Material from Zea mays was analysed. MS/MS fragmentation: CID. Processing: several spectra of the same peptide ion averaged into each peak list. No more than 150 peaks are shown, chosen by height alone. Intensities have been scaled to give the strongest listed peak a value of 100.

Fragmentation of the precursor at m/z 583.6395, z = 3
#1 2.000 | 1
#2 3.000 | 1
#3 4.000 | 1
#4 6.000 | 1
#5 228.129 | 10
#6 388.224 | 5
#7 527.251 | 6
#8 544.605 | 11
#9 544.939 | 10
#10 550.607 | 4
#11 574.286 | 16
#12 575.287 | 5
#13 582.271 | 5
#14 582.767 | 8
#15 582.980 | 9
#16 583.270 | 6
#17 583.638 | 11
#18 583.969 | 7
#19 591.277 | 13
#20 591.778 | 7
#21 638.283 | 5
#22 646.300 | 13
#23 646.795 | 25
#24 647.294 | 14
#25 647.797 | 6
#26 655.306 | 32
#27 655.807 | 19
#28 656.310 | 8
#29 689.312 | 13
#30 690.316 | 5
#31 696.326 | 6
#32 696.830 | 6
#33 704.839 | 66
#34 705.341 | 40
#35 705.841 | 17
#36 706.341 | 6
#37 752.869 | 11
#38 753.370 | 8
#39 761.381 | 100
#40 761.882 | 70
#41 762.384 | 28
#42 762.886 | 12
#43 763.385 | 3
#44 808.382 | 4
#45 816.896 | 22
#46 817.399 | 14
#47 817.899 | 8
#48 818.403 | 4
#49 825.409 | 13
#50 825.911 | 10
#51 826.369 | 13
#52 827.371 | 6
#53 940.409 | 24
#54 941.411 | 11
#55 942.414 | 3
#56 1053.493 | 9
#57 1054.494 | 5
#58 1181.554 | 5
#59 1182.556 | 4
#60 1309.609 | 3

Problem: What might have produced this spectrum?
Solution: VQIVQQINHDGEVNR
P(correct): 99%

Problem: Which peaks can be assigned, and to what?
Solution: 388.224 is y3 | 574.286 is y5 | 689.312 is y6 | 826.369 is y7 | 940.409 is y8 | 1053.493 is y9 | 527.251 is y9++ | 1181.554 is y10 | 591.277 is y10++ | 1309.609 is y11 | 655.306 is y11++ | 704.839 is y12++ | 761.381 is y13++ | 825.409 is y14++ | 550.607 is y14+++ | 228.129 is b2 | 646.300 is y11-H2O++ | 646.795 is y11-NH3++ | 696.326 is y12-NH3++ | 752.869 is y13-NH3++ | 816.896 is y14-NH3++ | 583.638 is precursor+++ | 575.287 is y5 13C | 583.969 is precursor+++ 13C | 591.778 is y10++ 13C | 647.294 is y11-NH3++ 13C | 647.797 is y11-NH3++ 13C2 | 655.807 is y11++ 13C | 656.310 is y11++ 13C2 | 690.316 is y6 13C | 696.830 is y12-NH3++ 13C | 705.341 is y12++ 13C | 705.841 is y12++ 13C2 | 706.341 is y12++ 13C3 | 753.370 is y13-NH3++ 13C | 761.882 is y13++ 13C | 762.384 is y13++ 13C2 | 762.886 is y13++ 13C3 | 817.399 is y14-NH3++ 13C | 817.899 is y14-NH3++ 13C2 | 818.403 is y14-NH3++ 13C3 | 825.911 is y14++ 13C | 827.371 is y7 13C | 941.411 is y8 13C | 942.414 is y8 13C2 | 1054.494 is y9 13C | 1182.556 is y10 13C